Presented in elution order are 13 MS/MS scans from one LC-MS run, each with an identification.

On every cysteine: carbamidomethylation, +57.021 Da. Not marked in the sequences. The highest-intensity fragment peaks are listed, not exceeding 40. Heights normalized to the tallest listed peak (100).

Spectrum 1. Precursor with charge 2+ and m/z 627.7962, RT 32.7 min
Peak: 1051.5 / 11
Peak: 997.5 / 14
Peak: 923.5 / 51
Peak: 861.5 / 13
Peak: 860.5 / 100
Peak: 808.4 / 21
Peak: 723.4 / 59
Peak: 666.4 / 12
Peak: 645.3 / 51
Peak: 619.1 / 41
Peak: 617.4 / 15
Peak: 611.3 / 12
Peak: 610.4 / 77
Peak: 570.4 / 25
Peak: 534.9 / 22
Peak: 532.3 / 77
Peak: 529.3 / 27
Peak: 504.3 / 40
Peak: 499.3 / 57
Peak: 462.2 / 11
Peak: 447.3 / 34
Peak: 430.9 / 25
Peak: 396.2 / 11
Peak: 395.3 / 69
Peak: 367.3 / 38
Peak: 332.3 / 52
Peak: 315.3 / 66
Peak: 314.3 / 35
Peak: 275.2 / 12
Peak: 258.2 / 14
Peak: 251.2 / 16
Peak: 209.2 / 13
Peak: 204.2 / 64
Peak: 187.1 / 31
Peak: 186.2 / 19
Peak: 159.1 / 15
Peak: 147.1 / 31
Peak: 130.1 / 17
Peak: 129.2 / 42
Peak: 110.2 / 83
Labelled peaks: 110.2 (immonium H); 129.2 (y1-H2O); 147.1 (y1); 159.1 (a2); 186.2 (y2-H2O); 187.1 (b2); 204.2 (y2); 258.2 (b3); 314.3 (y3-H2O); 332.3 (y3); 367.3 (a4); 395.3 (b4); 396.2 (b4 iso1); 430.9 (y7(2+)); 447.3 (y4); 462.2 (b8(2+)); 499.3 (y8(2+)); 532.3 (b5); 534.9 (y9(2+)); 570.4 (y10(2+)); 610.4 (y5); 611.3 (y5 iso1); 617.4 (a6); 619.1 (precursor-H2O(2+)); 645.3 (b6); 723.4 (y6); 808.4 (b7); 860.5 (y7); 861.5 (y7 iso1); 923.5 (b8); 997.5 (y8); 1051.5 (b9)
ID: DAAHHIYDQGK
Estimated probability: 99%

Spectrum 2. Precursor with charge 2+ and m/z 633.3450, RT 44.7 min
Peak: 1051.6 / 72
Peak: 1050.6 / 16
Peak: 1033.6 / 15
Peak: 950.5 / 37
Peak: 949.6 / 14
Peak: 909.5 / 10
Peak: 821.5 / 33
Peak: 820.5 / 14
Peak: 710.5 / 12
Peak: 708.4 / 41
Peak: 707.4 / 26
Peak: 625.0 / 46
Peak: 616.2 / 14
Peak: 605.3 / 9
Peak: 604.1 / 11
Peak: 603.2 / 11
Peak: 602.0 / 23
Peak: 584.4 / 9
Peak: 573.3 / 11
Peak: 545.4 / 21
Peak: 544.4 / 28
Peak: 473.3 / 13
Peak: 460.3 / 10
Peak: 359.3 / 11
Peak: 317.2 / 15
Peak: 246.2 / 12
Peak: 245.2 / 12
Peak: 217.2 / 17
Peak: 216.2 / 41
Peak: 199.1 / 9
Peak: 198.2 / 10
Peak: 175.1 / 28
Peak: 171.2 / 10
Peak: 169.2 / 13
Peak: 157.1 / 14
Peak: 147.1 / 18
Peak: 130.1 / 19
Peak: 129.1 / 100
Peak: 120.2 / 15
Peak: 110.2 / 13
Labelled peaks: 157.1 (y1-H2O); 175.1 (y1); 198.2 (b2-H2O); 216.2 (b2); 317.2 (b3); 473.3 (y4); 544.4 (y5); 707.4 (y6); 820.5 (y7); 949.6 (y8); 1033.6 (y9-NH3); 1050.6 (y9)
ID: SKTELYAALNR
Estimated probability: 99%

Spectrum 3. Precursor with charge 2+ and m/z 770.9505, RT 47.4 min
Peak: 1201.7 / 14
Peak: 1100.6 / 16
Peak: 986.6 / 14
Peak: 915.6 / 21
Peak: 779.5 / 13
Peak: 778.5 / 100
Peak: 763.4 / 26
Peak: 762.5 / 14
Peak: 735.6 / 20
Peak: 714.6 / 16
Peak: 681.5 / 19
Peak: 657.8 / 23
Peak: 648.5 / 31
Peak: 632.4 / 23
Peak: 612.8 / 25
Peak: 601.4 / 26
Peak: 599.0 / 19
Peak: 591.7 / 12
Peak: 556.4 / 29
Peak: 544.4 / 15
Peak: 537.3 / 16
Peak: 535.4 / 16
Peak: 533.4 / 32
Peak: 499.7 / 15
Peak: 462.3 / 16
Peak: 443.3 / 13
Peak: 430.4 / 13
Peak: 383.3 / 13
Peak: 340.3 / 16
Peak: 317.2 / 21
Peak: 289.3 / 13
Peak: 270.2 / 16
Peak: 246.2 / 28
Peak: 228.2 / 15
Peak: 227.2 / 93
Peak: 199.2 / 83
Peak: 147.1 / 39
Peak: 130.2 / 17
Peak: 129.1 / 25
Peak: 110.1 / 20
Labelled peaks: 110.1 (immonium H); 129.1 (y1-H2O); 147.1 (y1); 199.2 (a2); 227.2 (b2); 246.2 (y2); 317.2 (y3); 340.3 (b3); 430.4 (y4); 537.3 (b5-H2O); 544.4 (y5); 556.4 (b10(2+)); 601.4 (y11(2+)); 648.5 (b12(2+)); 657.8 (y12(2+)); 681.5 (y6); 714.6 (y13(2+)); 763.4 (b7); 778.5 (y7); 779.5 (y7 iso1); 915.6 (y8); 986.6 (y9); 1100.6 (y10); 1201.7 (y11)
ID: ILLTNAHPHNLAVK
Estimated probability: 99%

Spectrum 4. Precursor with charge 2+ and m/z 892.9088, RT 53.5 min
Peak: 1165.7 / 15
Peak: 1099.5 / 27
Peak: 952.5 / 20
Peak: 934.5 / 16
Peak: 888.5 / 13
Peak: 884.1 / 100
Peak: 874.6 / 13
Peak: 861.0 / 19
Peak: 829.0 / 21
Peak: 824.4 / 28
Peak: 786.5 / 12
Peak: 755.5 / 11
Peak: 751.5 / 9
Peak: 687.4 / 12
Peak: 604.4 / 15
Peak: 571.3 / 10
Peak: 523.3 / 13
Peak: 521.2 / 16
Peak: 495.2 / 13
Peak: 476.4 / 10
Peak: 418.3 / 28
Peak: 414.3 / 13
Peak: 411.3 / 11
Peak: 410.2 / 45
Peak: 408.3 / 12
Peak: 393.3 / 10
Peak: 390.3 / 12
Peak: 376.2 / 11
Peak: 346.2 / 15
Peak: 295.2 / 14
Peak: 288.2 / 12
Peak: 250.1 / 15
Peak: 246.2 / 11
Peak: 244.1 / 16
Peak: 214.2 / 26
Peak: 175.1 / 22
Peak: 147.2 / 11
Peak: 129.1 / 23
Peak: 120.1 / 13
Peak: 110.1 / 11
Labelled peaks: 110.1 (immonium H); 175.1 (y1); 246.2 (y2); 295.2 (b2); 376.2 (y7(2+)); 410.2 (b3); 411.3 (b3 iso1); 418.3 (y4); 495.2 (a4); 523.3 (b4); 604.4 (y6 or b5-H2O); 751.5 (y7 or b6-H2O); 884.1 (precursor-H2O(2+)); 888.5 (y8)
ID: FM(+15.99)DLVFQHM(+15.99)ADTAAR
Estimated probability: 99%

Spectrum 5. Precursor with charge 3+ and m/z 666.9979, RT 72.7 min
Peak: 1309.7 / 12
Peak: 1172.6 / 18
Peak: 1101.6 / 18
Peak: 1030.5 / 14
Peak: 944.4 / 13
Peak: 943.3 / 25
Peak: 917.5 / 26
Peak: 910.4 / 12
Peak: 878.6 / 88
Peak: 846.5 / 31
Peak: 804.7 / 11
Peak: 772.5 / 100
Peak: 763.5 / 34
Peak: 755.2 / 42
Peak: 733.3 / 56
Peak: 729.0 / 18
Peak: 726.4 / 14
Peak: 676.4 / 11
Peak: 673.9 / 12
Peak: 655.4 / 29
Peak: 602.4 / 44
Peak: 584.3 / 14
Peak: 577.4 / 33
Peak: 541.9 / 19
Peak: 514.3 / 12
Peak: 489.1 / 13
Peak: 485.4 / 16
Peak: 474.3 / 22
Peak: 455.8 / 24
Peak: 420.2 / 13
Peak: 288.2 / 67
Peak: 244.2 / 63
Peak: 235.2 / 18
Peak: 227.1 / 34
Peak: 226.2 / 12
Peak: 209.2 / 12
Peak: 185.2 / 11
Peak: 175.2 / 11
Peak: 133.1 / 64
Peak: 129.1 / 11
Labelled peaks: 175.2 (y1); 226.2 (b2-H2O); 227.1 (b2-NH3); 244.2 (b2); 288.2 (y2); 474.3 (y4); 485.4 (b9(2+)); 541.9 (b10(2+)); 577.4 (b11(2+)); 584.3 (y5-H2O); 602.4 (y5); 655.4 (y12(2+)); 733.3 (y6); 763.5 (b14(2+)); 772.5 (y14(2+)); 846.5 (y7); 878.6 (y16(2+)); 917.5 (y8); 1030.5 (y9); 1101.6 (y10); 1172.6 (y11); 1309.7 (y12)
ID: DQPDPHHAALALMQADLR
Estimated probability: 99%

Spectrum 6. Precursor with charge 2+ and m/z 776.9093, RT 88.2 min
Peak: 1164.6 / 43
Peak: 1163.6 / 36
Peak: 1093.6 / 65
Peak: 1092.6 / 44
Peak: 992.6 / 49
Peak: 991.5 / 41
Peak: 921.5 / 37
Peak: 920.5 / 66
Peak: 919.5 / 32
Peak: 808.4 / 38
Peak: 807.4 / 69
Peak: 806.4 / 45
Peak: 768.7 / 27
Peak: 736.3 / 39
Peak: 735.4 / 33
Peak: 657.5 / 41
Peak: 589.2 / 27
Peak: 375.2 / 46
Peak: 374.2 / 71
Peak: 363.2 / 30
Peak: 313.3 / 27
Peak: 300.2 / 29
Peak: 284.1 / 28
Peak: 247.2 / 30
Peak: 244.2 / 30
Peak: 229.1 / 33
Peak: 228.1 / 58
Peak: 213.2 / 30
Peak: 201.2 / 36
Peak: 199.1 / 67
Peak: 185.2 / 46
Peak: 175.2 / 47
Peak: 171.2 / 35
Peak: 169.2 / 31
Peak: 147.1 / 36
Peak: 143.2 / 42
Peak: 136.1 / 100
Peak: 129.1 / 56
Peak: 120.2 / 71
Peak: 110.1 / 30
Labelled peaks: 120.2 (immonium F); 136.1 (immonium Y); 143.2 (a2); 171.2 (b2); 175.2 (y1); 228.1 (b3); 374.2 (y4); 735.4 (y7); 768.7 (precursor-NH3(2+)); 806.4 (y8); 919.5 (y9)
ID: GIGYATALAFVDAGAR
Estimated probability: 90%

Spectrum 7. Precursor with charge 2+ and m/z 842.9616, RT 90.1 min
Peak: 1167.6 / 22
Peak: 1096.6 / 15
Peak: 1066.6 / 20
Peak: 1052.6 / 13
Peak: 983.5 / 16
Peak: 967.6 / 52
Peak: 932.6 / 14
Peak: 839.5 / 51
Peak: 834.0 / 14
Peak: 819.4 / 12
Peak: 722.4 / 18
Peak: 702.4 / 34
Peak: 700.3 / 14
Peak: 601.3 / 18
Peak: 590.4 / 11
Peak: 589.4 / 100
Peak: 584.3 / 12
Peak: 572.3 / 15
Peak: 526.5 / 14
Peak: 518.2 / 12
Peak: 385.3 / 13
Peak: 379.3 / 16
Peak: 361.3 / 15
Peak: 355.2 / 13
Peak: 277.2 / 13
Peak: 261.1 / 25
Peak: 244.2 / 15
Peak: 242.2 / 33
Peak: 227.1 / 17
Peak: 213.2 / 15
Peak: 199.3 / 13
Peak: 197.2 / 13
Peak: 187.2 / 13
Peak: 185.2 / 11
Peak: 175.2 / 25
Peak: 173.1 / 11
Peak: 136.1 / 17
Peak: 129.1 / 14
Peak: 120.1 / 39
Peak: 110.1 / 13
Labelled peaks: 110.1 (immonium H); 120.1 (immonium F); 129.1 (b2); 175.2 (y1); 242.2 (b3); 361.3 (a4 or y3-H2O); 379.3 (y3); 518.2 (b5); 572.3 (y5-NH3); 589.4 (y5); 590.4 (y5 iso1); 601.3 (b6-H2O); 700.3 (b7-H2O); 702.4 (y6); 722.4 (y12(2+)); 834.0 (precursor-H2O(2+)); 839.5 (y7); 967.6 (y8); 983.5 (b9); 1066.6 (y9); 1096.6 (b10); 1167.6 (y10)
ID: AGLFETVQHLPLGFR
Estimated probability: 99%

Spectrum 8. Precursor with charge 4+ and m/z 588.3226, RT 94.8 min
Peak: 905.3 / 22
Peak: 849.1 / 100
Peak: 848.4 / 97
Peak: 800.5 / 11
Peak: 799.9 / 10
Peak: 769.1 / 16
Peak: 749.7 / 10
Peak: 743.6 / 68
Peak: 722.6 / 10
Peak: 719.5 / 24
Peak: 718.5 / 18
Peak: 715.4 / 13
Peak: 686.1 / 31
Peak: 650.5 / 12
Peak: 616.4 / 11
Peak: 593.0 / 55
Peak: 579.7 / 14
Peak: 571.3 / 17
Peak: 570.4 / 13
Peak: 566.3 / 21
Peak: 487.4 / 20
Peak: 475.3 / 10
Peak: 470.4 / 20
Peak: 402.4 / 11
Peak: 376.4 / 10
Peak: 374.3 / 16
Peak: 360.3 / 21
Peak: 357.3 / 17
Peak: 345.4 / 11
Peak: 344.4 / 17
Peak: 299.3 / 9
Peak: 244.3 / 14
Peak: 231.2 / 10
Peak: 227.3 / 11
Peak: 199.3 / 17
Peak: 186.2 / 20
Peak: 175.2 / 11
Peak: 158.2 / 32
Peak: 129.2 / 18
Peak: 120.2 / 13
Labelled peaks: 158.2 (a2); 175.2 (y1); 186.2 (b2); 244.3 (y4(2+)); 299.3 (b3); 357.3 (y3-NH3); 374.3 (y3); 470.4 (y4-NH3); 487.4 (y4); 566.3 (y15(3+)); 593.0 (y10(2+)); 616.4 (y5); 650.5 (y11(2+)); 686.1 (y12(2+)); 718.5 (b13(2+)); 743.6 (y13(2+)); 799.9 (y14(2+)); 800.5 (y7); 848.4 (y15(2+)); 905.3 (y16(2+))
ID: NALDKIPLDADLRDAIELAQR
Estimated probability: 99%

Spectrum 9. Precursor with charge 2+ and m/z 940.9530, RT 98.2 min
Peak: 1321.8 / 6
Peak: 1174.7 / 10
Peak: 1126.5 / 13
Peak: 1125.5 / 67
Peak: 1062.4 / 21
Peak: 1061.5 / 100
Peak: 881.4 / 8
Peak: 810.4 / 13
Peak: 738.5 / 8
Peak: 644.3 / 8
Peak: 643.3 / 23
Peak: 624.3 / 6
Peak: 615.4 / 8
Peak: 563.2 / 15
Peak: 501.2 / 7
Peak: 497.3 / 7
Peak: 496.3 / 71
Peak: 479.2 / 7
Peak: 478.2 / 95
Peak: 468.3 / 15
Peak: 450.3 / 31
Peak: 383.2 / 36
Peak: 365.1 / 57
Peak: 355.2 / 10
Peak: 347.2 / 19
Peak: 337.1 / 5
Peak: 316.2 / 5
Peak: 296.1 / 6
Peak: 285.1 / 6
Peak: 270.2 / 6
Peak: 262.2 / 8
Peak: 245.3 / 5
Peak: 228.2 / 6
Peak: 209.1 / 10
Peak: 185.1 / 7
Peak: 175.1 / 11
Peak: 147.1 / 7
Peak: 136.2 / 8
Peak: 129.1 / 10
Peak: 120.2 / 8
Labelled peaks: 120.2 (immonium F); 175.1 (y1); 209.1 (b2); 245.3 (y2-NH3); 262.2 (y2); 296.1 (b3); 355.2 (a4); 365.1 (b4-H2O); 383.2 (b4); 468.3 (a5); 478.2 (b5-H2O); 496.3 (y4 or b5); 563.2 (y9(2+)); 615.4 (a6); 624.3 (y5); 643.3 (b6); 644.3 (b6 iso1); 738.5 (b7-H2O); 810.4 (y6); 881.4 (y7); 1125.5 (y9); 1126.5 (y9 iso1)
ID: (-17.03)-QPSSLFIPM(+15.99)AWQSFSR
Estimated probability: 99%

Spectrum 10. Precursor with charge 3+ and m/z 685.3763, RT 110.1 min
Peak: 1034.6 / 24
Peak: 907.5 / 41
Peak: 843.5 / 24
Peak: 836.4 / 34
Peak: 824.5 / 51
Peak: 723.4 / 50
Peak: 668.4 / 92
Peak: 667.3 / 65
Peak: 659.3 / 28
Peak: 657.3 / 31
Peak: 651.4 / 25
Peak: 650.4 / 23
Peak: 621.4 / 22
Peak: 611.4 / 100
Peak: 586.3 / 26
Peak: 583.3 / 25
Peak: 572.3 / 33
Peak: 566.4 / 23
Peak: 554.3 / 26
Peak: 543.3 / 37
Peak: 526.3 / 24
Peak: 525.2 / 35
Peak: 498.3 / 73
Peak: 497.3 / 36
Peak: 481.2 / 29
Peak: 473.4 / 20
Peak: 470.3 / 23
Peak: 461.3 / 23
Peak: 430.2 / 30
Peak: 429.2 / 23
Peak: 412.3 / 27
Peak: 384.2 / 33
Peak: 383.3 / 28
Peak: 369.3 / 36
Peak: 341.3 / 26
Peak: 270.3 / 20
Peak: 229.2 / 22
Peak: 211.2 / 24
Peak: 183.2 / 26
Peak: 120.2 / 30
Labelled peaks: 270.3 (y2-H2O); 461.3 (b9(2+)); 657.3 (b13-H2O(2+)); 723.4 (y5); 824.5 (b8); 836.4 (y6); 907.5 (y7); 1034.6 (b10)
ID: DPNTLIGLPLIALCQM(+15.99)LR
Estimated probability: 90%

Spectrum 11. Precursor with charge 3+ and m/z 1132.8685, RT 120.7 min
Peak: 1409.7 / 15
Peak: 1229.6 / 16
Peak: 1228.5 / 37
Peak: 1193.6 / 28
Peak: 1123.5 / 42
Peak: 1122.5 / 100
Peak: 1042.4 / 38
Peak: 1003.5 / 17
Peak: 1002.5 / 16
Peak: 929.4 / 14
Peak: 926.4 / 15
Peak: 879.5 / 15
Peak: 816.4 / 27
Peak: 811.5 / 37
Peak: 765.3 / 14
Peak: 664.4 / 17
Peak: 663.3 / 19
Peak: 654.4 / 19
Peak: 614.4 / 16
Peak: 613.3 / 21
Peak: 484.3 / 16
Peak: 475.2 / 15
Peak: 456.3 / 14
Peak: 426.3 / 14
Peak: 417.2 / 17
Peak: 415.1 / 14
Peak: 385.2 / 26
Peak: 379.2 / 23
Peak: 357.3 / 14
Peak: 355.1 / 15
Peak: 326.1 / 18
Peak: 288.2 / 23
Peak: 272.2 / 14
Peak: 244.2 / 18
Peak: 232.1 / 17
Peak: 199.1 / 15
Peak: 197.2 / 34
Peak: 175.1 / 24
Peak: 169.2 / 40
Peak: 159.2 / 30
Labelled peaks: 159.2 (immonium W); 175.1 (y1); 232.1 (y2); 379.2 (y3); 475.2 (y4-NH3); 663.3 (b11(2+)); 765.3 (b7); 811.5 (y7); 879.5 (b8); 926.4 (y8); 1042.4 (b9); 1122.5 (y10); 1123.5 (y10 iso1); 1193.6 (y11); 1228.5 (b10); 1229.6 (b10 iso1); 1409.7 (y13)
ID: GQEHALENYWPVMGVEFSEAPVDFATLFGR
Estimated probability: 90%

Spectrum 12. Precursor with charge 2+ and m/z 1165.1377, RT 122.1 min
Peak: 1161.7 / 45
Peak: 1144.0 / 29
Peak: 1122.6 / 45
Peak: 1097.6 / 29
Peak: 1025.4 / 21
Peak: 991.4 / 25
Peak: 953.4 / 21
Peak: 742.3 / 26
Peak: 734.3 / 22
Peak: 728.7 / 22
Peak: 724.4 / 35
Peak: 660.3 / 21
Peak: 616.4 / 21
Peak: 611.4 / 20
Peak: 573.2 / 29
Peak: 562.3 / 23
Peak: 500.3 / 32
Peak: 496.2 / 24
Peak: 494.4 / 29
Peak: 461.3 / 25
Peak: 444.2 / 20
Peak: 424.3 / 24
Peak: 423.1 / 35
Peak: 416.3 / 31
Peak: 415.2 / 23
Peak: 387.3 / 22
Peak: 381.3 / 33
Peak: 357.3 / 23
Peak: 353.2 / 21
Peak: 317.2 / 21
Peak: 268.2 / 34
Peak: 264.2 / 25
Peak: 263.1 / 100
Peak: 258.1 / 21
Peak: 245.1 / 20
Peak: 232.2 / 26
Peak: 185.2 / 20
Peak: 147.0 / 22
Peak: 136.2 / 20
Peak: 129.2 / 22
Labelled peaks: 129.2 (y1-H2O); 147.0 (y1); 185.2 (b2); 258.1 (a3); 268.2 (b3-H2O); 317.2 (y3); 381.3 (b4-H2O); 416.3 (y4); 496.2 (b5-H2O); 611.4 (b6-H2O); 724.4 (b7-H2O); 742.3 (b7); 991.4 (y10); 1161.7 (y12)
ID: LATLDDLLAEIGLGNAM(+15.99)SVVVAK
Estimated probability: 90%

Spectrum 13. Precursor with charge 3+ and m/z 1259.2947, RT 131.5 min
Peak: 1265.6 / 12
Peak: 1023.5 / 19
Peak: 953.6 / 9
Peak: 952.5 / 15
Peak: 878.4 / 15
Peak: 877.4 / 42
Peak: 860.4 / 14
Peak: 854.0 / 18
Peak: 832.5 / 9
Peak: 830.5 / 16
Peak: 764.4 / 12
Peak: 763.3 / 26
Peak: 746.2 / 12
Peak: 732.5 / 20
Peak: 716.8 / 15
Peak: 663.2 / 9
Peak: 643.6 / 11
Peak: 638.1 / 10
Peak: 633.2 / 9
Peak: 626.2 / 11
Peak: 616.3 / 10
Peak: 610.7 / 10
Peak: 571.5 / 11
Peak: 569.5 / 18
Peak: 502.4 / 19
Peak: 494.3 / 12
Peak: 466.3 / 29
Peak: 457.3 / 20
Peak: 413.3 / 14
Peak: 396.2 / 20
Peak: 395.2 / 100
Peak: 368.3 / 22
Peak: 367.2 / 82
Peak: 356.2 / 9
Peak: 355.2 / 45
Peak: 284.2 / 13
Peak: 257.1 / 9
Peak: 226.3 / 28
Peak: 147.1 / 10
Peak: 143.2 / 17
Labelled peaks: 147.1 (y1); 284.2 (y2); 395.2 (b4); 396.2 (b4 iso1); 413.3 (y3); 466.3 (a5); 494.3 (b5 or y4-H2O); 569.5 (y5); 732.5 (y6); 830.5 (b8-H2O); 877.4 (y7-H2O); 878.4 (y7-H2O iso1); 952.5 (y8); 953.6 (y8 iso1); 1023.5 (y9); 1265.6 (y11)
ID: (-17.03)-QLGLVPQEFNFNPFETVQQIVVNQAGYYGVEHK
Estimated probability: 90%

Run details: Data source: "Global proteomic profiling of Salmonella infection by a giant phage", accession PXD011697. Cells pelleted, boiled in SDS buffer, separated on 12% SDS-PAGE, each lane cut into six slices, reduced (TCEP), alkylated (iodoacetamide), trypsin digested in gel; HPLC-ESI-MS/MS on Orbitrap Fusion Lumos. The sample: organism: Salmonella enterica serovar Typhimurium; material: cells; medium: M9CA medium with glucose. Protease for the digest: trypsin. Instrument used: Orbitrap Fusion Lumos. Fragment masses are of low resolution, good to about 0.5 m/z.